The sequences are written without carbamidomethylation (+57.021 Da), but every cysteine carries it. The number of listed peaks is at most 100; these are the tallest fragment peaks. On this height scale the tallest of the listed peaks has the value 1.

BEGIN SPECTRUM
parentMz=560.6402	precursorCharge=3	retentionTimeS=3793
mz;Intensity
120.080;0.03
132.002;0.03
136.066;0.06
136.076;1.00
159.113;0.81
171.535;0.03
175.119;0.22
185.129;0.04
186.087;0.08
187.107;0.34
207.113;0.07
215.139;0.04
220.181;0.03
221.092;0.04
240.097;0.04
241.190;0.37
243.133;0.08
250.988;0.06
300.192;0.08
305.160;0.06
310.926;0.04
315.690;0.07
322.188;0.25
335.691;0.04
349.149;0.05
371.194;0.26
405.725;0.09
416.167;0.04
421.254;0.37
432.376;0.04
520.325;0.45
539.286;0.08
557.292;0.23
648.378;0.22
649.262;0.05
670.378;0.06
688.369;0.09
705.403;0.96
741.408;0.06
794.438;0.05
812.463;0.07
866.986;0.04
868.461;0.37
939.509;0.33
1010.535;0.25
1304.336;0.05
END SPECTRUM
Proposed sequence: SVLEQIAAYGQVVFR
Certainty: 99%
Modifications: none; Calculated mass: 1678.9043 Da; Explained intensity: 86%; Taxon: Homo sapiens; Neutral mass: 1678.899 Da; Order not fixed by the main ion series: S1-V2, E4-Q5
Labelled peaks: {"immonium F": 120.080, "immonium Y": 136.076, "a2": 159.113, "y1": 175.119, "IA internal": 185.129, "GQ internal": 186.087, "b2": 187.107, "LE-CO internal": 215.139, "YG internal": 221.092, "LE internal": 243.133, "b3": 300.192, "y2-NH3": 305.160, "y2": 322.188, "YGQ internal": 349.149, "LEQ internal": 371.194, "y3": 421.254, "y4": 520.325, "b5-H2O": 539.286, "b5": 557.292, "y5": 648.378, "b6": 670.378, "y6-NH3": 688.369, "y6": 705.403, "b7": 741.408, "b8-H2O": 794.438, "b8": 812.463, "y7": 868.461, "y8": 939.509, "y9": 1010.535}

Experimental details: Biological source: Homo sapiens. Proteins were cut into peptides with trypsin. Tandem mass spectra were obtained by HCD.